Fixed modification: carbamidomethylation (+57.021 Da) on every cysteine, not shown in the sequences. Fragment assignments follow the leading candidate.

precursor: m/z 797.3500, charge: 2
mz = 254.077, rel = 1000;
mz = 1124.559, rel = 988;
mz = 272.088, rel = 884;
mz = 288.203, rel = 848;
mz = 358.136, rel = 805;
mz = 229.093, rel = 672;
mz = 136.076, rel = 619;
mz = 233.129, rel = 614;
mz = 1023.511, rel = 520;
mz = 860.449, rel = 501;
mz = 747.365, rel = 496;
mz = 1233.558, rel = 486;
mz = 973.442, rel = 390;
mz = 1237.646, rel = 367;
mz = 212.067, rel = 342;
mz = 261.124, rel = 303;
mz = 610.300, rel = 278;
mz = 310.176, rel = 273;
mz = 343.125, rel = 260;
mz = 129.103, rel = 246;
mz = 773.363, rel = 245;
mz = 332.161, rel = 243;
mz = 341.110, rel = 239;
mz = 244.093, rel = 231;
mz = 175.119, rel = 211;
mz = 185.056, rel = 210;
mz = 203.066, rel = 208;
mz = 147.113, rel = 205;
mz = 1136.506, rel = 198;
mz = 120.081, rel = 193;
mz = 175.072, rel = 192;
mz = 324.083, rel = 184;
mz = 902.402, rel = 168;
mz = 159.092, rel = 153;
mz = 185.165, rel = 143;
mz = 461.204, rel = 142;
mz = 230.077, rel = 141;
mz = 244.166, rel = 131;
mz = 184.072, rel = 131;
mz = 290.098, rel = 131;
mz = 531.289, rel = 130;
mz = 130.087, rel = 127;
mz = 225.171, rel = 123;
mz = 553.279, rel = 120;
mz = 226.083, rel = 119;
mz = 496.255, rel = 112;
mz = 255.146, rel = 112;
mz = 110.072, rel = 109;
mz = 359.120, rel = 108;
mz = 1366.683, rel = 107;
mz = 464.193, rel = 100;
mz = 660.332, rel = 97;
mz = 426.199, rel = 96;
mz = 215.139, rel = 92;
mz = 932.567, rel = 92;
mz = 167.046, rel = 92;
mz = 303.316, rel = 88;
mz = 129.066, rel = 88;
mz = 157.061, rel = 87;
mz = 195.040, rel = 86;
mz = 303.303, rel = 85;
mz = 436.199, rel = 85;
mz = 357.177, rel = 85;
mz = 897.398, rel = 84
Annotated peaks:
147.113 → y1 +K
310.176 → y2 +Y
496.255 → y3 +W
553.279 → y4 +G
610.300 → y5 +G
773.363 → y6 +Y
902.402 → y7 +E
973.442 → y8 +A
1136.506 → y9 +Y
1233.558 → y10 +P
203.066 → b2 +DS
290.098 → b3 +S
129.103 → y1-H2O
130.087 → y1-NH3
185.056 → b2-H2O
272.088 → b3-H2O
343.125 → b4-H2O
175.072 → a2
332.161 → int(APY)
461.204 → int(PYAE)
464.193 → int(YGGW)
136.076 → imm. Y
159.092 → imm. W
Peptide candidates:
1) DSSAPYAEYGGWYK: 99%
Mods: none
Formula: C74H96N16O24
Calculated mass: 1592.6783 Da
Precursor error: +4.5 ppm
Bonds covered: 12 of 13
Species: Mus musculus
Residues the ladder does not order: D1-S2

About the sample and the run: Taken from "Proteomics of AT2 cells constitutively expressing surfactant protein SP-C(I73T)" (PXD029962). Origin (species): Mus musculus. Peptides were produced with trypsin as the protease. The instrument was Q Exactive HF, and the fragmentation method was HCD.